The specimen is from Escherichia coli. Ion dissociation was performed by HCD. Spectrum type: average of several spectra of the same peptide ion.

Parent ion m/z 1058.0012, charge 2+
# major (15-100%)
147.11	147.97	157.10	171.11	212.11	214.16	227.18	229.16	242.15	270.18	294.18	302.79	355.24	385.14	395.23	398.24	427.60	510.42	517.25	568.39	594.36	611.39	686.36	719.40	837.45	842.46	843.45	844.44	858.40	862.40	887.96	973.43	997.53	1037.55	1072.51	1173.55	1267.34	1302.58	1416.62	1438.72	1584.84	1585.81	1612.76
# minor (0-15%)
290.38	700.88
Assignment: [Succinyl]-LIQLMNETVDGDYQTFK
Probability correct: 0.99
Mods: succinylation on the N-terminus | Molecular formula: C93H143N21O33S | Theoretical neutral mass: 2113.9878 Da | Share of listed intensity explained: 33% | Cleavages seen: 10 of 16 | Taxon: Escherichia coli | Residues whose order the peaks leave open: L1-M5, G11-D12, Y13-Q14
Explained peaks:
- 147.11: y1
- 294.18: y2
- 355.24: internal-IQL
- 395.23: y3
- 686.36: y5
- 858.40: y7
- 973.43: y8
- 1072.51: y9
- 1173.55: y10
- 1302.58: y11
- 1416.62: y12